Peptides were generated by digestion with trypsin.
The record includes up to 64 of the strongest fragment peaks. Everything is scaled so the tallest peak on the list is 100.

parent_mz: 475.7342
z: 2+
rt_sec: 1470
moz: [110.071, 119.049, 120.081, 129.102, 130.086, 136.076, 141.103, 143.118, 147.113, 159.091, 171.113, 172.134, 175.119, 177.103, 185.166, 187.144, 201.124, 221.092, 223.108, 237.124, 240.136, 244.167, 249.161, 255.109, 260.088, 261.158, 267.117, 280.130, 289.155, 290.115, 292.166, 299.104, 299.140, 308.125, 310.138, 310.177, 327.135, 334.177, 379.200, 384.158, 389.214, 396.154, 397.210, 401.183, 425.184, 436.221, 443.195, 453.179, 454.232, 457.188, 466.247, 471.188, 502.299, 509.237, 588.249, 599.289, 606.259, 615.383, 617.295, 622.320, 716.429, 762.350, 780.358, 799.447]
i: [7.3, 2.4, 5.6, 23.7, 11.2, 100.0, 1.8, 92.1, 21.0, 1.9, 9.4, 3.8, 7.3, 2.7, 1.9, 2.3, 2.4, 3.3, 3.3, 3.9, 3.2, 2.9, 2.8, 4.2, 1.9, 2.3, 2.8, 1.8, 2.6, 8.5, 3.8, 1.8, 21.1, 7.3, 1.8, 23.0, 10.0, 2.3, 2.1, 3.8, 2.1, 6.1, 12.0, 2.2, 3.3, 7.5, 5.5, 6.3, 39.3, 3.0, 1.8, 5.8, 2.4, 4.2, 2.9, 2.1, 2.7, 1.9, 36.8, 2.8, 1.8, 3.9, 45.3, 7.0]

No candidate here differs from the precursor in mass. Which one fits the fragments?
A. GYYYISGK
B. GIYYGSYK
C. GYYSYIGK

Option B, GIYYGSYK. Matched b and y ion counts: 3 for A, 8 for B and 4 for C.

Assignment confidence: 99%
Fragment matches: 147.113 -> y1; 310.177 -> y2; 397.210 -> y3; 454.232 -> y4; 617.295 -> y5; 780.358 -> y6; 171.113 -> b2; 334.177 -> b3; 129.102 -> y1-H2O; 130.086 -> y1-NH3; 292.166 -> y2-H2O; 379.200 -> y3-H2O; 436.221 -> y4-H2O; 599.289 -> y5-H2O; 762.350 -> y6-H2O; 143.118 -> a2; 221.092 -> int YG; 290.115 -> int YGS-H2O; 299.140 -> int YY-CO; 308.125 -> int YGS; 327.135 -> int YY; 384.158 -> int YYG; 471.188 -> int YYGS; 136.076 -> immonium Y